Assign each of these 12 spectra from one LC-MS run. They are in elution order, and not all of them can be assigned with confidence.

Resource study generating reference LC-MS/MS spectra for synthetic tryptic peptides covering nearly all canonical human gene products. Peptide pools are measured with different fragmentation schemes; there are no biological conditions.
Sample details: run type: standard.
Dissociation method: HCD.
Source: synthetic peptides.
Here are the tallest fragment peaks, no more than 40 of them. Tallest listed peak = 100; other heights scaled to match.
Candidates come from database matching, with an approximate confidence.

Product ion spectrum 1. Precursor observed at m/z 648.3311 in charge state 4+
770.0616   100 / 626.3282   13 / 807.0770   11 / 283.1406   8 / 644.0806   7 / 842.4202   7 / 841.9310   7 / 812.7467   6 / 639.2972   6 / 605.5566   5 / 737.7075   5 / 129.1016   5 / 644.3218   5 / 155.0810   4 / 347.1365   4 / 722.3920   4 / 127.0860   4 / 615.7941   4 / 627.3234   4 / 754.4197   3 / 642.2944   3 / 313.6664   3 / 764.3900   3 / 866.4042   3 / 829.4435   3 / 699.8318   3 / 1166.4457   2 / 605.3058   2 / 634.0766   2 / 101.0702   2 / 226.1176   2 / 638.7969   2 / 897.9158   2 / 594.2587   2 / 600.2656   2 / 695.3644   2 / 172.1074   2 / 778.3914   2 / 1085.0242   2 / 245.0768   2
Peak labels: 101.0702 imm Q | 127.0860 a2+ | 155.0810 b2+ | 226.1176 internal PQ | 283.1406 b3+ | 313.6664 y6++ | 626.3282 y6+ | 634.0766 y24++++ | 644.0806 parent-NH3++++ | 737.7075 y21+++ | 754.4197 y7+ | 770.0616 y22+++ | 812.7467 y23+++ | 841.9310 y16-H2O++ | 842.4202 y16-NH3++
Ranked matches:
#1 GPQPGAERPEEPGATFSKKPPEGAR, low, 60%
#2 something else, low, 40%

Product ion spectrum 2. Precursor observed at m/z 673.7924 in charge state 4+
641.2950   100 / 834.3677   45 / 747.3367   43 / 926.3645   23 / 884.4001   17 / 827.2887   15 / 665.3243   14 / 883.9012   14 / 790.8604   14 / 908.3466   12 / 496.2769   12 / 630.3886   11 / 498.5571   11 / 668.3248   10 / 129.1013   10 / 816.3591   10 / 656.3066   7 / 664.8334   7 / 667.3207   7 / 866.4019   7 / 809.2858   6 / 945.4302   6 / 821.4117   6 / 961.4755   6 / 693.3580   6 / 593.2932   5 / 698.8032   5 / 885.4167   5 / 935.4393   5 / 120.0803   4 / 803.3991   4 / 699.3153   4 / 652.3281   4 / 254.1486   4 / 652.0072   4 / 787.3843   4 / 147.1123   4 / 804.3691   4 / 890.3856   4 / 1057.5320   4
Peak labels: 498.5571 y14+++ | 641.2950 y12++ | 698.8032 y13++ | 747.3367 y14++ | 790.8604 y15++ | 809.2858 b7-H2O+ | 827.2887 b7+ | 834.3677 y16++ | 883.9012 y17++ | 884.4001 y17++ M+1 | 908.3466 b8-H2O+ | 926.3645 b8+
Ranked matches:
#1 GHWDEDSVVSSPDPGSASESGDRYR, fairly high, 90%

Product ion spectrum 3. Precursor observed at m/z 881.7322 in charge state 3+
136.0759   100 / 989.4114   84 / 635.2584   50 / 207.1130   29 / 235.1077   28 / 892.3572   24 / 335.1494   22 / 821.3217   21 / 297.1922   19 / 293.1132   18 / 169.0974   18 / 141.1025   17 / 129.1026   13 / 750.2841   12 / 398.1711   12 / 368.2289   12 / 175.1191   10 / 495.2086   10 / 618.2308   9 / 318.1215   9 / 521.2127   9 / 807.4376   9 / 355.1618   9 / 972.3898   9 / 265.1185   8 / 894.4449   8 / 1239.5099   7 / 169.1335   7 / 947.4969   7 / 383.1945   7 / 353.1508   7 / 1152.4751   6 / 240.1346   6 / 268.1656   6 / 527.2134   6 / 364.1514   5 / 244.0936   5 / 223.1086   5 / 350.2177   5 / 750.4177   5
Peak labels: 136.0759 imm Y | 141.1025 internal PA-CO | 169.0974 internal PA | 175.1191 y1+ | 207.1130 a2+ | 235.1077 b2+ | 240.1346 internal PAA | 244.0936 internal ADG | 265.1185 internal YE-CO | 268.1656 internal APV | 293.1132 internal YE | 297.1922 internal PAK | 318.1215 y2-NH3+ | 335.1494 y2+ | 355.1618 internal PAAD | 364.1514 internal AYE | 368.2289 internal PAKA | 383.1945 internal PVAD | 398.1711 b3+ | 495.2086 y9++ | 521.2127 y4+ | 527.2134 b4+ | 618.2308 y5-NH3+ | 635.2584 y5+ | 750.2841 y6+ | 821.3217 y7+ | 892.3572 y8+ | 894.4449 b8+ | 972.3898 y9-NH3+ | 989.4114 y9+ | 1152.4751 y10+ | 1239.5099 y11+
Ranked matches:
#1 YAYEPAKAPVADGASYPAADNGEC(+57.02)R, high, 99%

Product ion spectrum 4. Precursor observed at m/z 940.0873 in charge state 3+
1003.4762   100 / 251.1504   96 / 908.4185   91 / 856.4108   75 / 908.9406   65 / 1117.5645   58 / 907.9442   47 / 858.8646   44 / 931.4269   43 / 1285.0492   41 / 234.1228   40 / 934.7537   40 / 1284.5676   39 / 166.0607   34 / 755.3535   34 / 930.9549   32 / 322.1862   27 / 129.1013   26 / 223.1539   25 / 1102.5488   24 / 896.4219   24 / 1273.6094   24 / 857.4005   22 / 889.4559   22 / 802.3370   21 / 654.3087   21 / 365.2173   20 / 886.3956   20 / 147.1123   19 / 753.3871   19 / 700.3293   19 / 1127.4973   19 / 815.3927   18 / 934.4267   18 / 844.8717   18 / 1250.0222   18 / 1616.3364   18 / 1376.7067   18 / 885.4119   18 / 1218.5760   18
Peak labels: 129.1013 y1-H2O+ | 147.1123 y1+ | 223.1539 a2+ | 251.1504 b2+ | 322.1862 b3+ | 365.2173 y3+ | 654.3087 y6+ | 755.3535 y7+ | 856.4108 y8+ | 858.8646 b15++ | 934.4267 parent-NH3+++ | 934.7537 parent-NH3+++ M+1 | 1003.4762 y9+ | 1102.5488 y10+ | 1273.6094 y12+ | 1284.5676 y23++
Ranked matches:
#1 IHAGEKPFSC(+57.02)EEC(+57.02)GNVFTTSSDFAK, fairly high, 90%

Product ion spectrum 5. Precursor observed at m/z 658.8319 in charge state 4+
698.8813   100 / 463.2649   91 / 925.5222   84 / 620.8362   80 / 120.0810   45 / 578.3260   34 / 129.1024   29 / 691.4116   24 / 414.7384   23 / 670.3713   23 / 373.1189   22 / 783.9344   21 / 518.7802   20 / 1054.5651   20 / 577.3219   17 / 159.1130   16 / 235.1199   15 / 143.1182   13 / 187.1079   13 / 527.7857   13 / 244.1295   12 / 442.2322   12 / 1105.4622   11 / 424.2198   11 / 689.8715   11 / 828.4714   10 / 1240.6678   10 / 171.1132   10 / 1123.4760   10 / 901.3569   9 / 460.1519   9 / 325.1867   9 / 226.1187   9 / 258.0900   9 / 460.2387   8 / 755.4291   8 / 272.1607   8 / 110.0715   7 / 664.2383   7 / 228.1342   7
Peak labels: 110.0715 imm H | 120.0810 imm F | 143.1182 a2+ | 159.1130 internal VS-CO | 171.1132 b2+ | 187.1079 internal VS | 226.1187 internal GVS-H2O | 228.1342 internal GIG | 235.1199 internal PH | 244.1295 internal GVS | 258.0900 internal PC(+57.02) | 272.1607 b3+ | 373.1189 internal PC(+57.02)D | 414.7384 y7++ | 442.2322 b5-H2O+ | 460.1519 internal PC(+57.02)DS | 460.2387 b5+ | 463.2649 y8++ | 518.7802 y9-H2O++ | 527.7857 y9++ | 577.3219 y10++ | 578.3260 y5+ | 620.8362 y11++ | 664.2383 internal PC(+57.02)DSFG | 670.3713 y12++ | 689.8715 y13-H2O++ | 691.4116 y6+ | 698.8813 y13++ | 755.4291 y14++ | 783.9344 y15++ | 828.4714 y7+ | 925.5222 y8+ | 1054.5651 y9+ | 1105.4622 b11-H2O+ | 1123.4760 b11+ | 1240.6678 y11+
Ranked matches:
#1 LGTSTPC(+57.02)DSFGIGVSVEPHLSKTSR, high, 99%

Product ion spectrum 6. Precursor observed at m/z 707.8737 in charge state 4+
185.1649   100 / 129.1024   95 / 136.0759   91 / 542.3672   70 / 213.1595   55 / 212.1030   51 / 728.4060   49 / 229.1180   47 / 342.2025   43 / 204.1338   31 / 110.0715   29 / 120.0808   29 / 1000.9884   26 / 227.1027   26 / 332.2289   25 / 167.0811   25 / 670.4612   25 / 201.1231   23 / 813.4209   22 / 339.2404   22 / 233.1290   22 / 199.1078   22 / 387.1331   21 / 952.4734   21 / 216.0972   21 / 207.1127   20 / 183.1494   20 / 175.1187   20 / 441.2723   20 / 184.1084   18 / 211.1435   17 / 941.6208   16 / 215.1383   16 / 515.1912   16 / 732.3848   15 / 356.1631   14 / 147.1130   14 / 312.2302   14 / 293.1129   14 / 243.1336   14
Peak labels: 129.1024 y1-H2O+ | 136.0759 imm Y | 147.1130 y1+ | 183.1494 internal PL-CO | 184.1084 internal NP-CO | 185.1649 a2+ | 199.1078 internal PE-CO | 201.1231 internal VE-CO | 204.1338 y2+ | 211.1435 internal PL | 212.1030 internal NP | 213.1595 b2+ | 215.1383 internal EL-CO | 216.0972 internal QS | 227.1027 internal PE | 229.1180 internal VE | 243.1336 internal EL | 293.1129 internal YE | 312.2302 b3+ | 332.2289 y3+ | 339.2404 internal IKP | 342.2025 internal IVE | 387.1331 internal PEC(+57.02) | 441.2723 b4+ | 515.1912 internal PEC(+57.02)Q | 542.3672 y5+ | 670.4612 y6+ | 728.4060 y13++ | 941.6208 y9+
Ranked matches:
#1 VIVELMAYENPNPEC(+57.02)QSAIKPLKGK, fairly high, 90%

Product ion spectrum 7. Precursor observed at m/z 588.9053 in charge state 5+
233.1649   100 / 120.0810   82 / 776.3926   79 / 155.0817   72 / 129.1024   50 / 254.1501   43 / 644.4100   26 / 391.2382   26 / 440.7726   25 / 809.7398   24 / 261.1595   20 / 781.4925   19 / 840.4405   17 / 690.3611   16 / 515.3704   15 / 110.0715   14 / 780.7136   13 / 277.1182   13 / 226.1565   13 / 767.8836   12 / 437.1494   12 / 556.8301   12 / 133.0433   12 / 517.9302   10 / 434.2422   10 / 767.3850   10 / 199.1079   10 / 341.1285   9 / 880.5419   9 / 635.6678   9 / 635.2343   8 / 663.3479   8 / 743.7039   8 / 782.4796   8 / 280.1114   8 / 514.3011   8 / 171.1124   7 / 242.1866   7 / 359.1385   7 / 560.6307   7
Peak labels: 110.0715 imm H | 120.0810 imm F | 129.1024 y1-H2O+ | 133.0433 imm C(cam) | 155.0817 internal PG | 171.1124 internal PT-CO | 199.1079 internal PT | 226.1565 internal KP | 233.1649 a2+ | 242.1866 internal IK | 254.1501 internal PGV | 261.1595 b2+ | 277.1182 internal FE | 341.1285 internal PTC(+57.02)-H2O | 359.1385 internal PTC(+57.02) | 391.2382 y6++ | 437.1494 internal C(+57.02)FE | 440.7726 y7++ | 514.3011 b5+ | 515.3704 y4+ | 517.9302 y13+++ | 560.6307 y14+++ | 644.4100 y5+ | 663.3479 y11++ | 690.3611 y17+++ | 743.7039 y18+++ | 767.3850 y13-H2O++ | 767.8836 y13-NH3++ | 776.3926 y13++ | 809.7398 y20+++ | 840.4405 y14++ | 880.5419 y7+
Ranked matches:
#1 FIPGVPTC(+57.02)FEIKPEENSDVHELRVK, fairly high, 90%

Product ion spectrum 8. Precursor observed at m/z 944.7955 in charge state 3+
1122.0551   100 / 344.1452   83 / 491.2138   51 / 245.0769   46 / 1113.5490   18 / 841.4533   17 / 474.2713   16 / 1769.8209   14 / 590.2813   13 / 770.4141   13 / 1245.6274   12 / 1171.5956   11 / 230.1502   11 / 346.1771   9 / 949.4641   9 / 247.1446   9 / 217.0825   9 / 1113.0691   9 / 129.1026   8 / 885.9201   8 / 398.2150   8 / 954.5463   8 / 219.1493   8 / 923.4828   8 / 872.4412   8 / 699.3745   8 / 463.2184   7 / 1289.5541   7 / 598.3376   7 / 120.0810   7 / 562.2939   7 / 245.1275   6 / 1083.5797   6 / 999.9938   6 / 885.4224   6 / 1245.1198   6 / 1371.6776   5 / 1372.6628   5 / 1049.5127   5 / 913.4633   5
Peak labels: 120.0810 imm F | 129.1026 y1-H2O+ | 217.0825 a2+ | 219.1493 internal VF-CO | 230.1502 internal TK | 245.0769 b2+ | 245.1275 internal PF | 247.1446 internal VF | 344.1452 b3+ | 346.1771 internal PFT | 398.2150 y3+ | 463.2184 a4+ | 474.2713 internal PFTK | 491.2138 b4+ | 590.2813 b5+ | 598.3376 y5+ | 699.3745 y6+ | 770.4141 y7+ | 841.4533 y8+ | 885.4224 y16++ | 885.9201 y16++ M+1 | 949.4641 y17++ | 954.5463 y9+ | 999.9938 y18++ | 1083.5797 y10+ | 1113.5490 y20-NH3++ | 1122.0551 y20++ | 1171.5956 y21++ | 1245.1198 y22++ | 1245.6274 y22++ M+1 | 1371.6776 y13+ | 1769.8209 y16+
Ranked matches:
#1 DEVFVPFTKPWDC(+57.02)GAELAATSINHK, high, 99%

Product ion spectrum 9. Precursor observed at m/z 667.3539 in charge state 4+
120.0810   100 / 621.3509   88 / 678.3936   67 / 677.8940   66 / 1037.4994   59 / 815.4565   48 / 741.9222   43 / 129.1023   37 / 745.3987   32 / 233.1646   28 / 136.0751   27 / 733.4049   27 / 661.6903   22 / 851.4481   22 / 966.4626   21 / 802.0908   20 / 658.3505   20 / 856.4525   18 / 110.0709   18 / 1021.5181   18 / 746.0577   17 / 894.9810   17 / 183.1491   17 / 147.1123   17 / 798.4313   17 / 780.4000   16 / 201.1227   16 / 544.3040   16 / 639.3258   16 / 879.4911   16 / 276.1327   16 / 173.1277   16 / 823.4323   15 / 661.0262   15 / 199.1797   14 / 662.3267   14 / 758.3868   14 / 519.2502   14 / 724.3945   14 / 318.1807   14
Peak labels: 110.0709 imm H | 120.0810 imm F | 129.1023 a2+ | 147.1123 y1+ | 173.1277 internal TV-CO | 201.1227 internal TV | 276.1327 internal FQ | 519.2502 b12++ | 621.3509 y10++ | 677.8940 y11++ | 678.3936 y11++ M+1 | 733.4049 y12-NH3++ | 741.9222 y12++ | 815.4565 y13++ | 856.4525 y24+++ | 879.4911 y15++ | 966.4626 b11+ | 1037.4994 b12+
Ranked matches:
#1 VGGVHTVGDSGAFQLGVQFLRAWHK, fairly high, 90%

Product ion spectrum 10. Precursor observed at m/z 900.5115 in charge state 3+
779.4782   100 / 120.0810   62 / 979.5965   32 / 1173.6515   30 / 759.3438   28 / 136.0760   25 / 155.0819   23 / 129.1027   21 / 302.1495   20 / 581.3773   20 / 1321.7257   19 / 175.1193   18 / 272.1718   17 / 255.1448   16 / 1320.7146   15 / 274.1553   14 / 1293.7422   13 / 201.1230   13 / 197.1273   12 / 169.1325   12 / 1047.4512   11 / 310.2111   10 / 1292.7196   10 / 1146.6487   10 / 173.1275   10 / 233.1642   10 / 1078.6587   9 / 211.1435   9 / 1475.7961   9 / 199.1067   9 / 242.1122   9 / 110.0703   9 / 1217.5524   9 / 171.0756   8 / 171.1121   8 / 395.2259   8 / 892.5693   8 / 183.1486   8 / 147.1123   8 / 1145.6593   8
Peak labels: 120.0810 imm F | 155.0819 internal PG | 169.1325 internal PV-CO | 171.0756 b2-H2O+ | 171.1121 internal PT-CO | 173.1275 internal VT-CO | 175.1193 y1+ | 183.1486 internal LP-CO | 197.1273 internal PV | 199.1067 internal PT | 201.1230 internal VT | 211.1435 internal LP | 242.1122 b3-H2O+ | 255.1448 y2-NH3+ | 272.1718 y2+ | 302.1495 internal FPG | 310.2111 internal PVL | 581.3773 y5+ | 779.4782 y7+ | 892.5693 y8+ | 979.5965 y9+ | 1078.6587 y10+ | 1145.6593 a11+ | 1173.6515 b11+ | 1292.7196 a12+ | 1320.7146 b12+ | 1321.7257 b12+ M+1
Ranked matches:
#1 STATLTLRVTEFPGFVSLPTPVLPR, fairly high, 90%

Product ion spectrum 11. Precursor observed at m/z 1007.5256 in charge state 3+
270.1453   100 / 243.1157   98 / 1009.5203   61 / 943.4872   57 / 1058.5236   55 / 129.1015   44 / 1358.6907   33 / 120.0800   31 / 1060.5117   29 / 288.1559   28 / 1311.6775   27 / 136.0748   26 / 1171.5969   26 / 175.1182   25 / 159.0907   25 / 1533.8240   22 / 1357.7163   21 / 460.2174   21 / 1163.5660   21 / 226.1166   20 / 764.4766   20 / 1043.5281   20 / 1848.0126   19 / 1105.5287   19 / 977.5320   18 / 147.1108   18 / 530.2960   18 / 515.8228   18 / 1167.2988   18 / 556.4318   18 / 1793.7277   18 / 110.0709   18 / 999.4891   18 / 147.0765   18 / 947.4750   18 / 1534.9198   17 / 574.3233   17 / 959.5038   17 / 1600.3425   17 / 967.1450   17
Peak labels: 120.0800 imm F | 147.0765 a2+ | 159.0907 imm W | 175.1182 y1+ | 270.1453 b3-H2O+ | 288.1559 b3+ | 460.2174 internal PSQF | 530.2960 y4+ | 943.4872 y8+ | 1058.5236 y9+ | 1171.5969 y10+ | 1358.6907 y22-NH3++
Ranked matches:
#1 SSLLPSQFLQFKTWWIDGVQEQVQR, fairly high, 90%

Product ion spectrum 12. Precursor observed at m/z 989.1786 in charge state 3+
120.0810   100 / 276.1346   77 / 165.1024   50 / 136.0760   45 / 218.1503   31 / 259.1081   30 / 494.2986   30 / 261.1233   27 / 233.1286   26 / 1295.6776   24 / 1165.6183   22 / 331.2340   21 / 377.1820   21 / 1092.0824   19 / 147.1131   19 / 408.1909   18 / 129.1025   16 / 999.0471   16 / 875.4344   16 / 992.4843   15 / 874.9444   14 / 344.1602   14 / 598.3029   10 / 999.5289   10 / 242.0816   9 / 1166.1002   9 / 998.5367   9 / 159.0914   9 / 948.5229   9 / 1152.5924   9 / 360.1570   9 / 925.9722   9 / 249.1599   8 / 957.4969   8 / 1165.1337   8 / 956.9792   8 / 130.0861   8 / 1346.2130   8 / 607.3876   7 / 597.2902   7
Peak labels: 120.0810 imm F | 129.1025 y1-H2O+ | 130.0861 y1-NH3+ | 136.0760 imm Y | 147.1131 y1+ | 159.0914 imm W | 218.1503 y2+ | 233.1286 internal PY-CO | 259.1081 b2-NH3+ | 261.1233 internal PY | 276.1346 b2+ | 331.2340 y3+ | 360.1570 b3-NH3+ | 377.1820 b3+ | 408.1909 internal PYF | 494.2986 y4+ | 597.2902 internal PAAELD | 607.3876 y5+ | 875.4344 b15-H2O++ | 998.5367 y18++ | 999.0471 y18++ M+1
Ranked matches:
#1 FQTPYFWTSTLRPAAELDYAIYLAK, fairly high, 90%